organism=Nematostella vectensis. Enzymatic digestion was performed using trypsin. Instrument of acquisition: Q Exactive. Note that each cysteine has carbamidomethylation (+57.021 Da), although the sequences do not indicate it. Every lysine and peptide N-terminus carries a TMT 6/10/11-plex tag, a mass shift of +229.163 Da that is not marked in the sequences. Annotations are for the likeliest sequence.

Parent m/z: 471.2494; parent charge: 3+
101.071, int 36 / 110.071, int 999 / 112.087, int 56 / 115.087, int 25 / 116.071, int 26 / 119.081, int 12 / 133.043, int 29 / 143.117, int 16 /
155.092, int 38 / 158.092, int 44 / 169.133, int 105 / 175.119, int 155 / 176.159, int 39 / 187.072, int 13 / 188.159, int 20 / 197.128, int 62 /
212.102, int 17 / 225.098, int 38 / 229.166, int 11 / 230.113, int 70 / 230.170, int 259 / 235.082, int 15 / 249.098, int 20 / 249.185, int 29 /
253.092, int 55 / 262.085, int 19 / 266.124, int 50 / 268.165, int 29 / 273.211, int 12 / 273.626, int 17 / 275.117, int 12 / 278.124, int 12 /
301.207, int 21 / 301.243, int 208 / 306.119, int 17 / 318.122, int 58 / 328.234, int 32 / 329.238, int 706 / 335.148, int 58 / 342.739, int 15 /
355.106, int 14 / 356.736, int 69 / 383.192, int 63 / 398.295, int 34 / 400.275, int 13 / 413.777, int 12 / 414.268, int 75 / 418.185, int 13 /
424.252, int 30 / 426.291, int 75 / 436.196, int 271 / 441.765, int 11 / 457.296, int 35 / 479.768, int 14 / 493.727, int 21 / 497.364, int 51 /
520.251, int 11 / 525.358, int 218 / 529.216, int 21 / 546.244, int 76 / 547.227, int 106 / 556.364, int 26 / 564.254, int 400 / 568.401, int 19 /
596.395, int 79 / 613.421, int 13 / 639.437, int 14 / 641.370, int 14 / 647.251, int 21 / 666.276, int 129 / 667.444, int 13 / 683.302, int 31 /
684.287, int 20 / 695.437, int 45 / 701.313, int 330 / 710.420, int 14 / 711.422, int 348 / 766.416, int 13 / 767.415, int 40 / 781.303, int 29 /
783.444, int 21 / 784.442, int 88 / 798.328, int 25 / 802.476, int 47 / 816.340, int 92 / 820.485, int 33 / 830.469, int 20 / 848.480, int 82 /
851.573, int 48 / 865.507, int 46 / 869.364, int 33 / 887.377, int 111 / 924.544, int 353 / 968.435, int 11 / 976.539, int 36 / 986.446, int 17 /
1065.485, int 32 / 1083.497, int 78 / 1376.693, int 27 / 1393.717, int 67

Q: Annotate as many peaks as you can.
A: Imm-Q = 101.07, Imm-H = 110.07, Imm-R-NH3 = 112.09, Imm-C(cam) = 133.04, y1-NH3+ = 158.09, int(PV-CO) = 169.13, y1+ = 175.12, int(AD) = 187.07, int(PV) = 197.13, int(QT-H2O) = 212.10, int(DH-CO) = 225.10, int(QT) = 230.11, tag ion = 230.17, int(DH) = 253.09, int(TC) = 262.09, int(HQ) = 266.12, int(PVA) = 268.17, y4-H2O++ = 273.63, a1+ = 301.24, y2-NH3+ = 318.12, b1+ = 329.24, y2+ = 335.15, int(PVAD) = 383.19, a2+ = 398.30, y3-H2O+ = 418.19, b2+ = 426.29, y3+ = 436.20, b7-H2O++ = 479.77, y8++ = 493.73, a3+ = 497.36, int(PVADH) = 520.25, b3+ = 525.36, y4-H2O+ = 546.24, y4-NH3+ = 547.23, y4+ = 564.25, a4+ = 568.40, b4+ = 596.40, y5-H2O+ = 683.30, y5-NH3+ = 684.29, y5+ = 701.31, b5+ = 711.42, y6-H2O+ = 798.33, y6+ = 816.34, a6+ = 820.49, b6-H2O+ = 830.47, b6+ = 848.48, y7-H2O+ = 869.36, y7+ = 887.38, y8-H2O+ = 968.44, b7+ = 976.54, y8+ = 986.45, y9-H2O+ = 1065.49, y9+ = 1083.50

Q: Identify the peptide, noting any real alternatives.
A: VPVADHQTCR
Confidence: secure
Other candidates: none

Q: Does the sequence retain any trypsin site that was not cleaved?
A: Count: 0.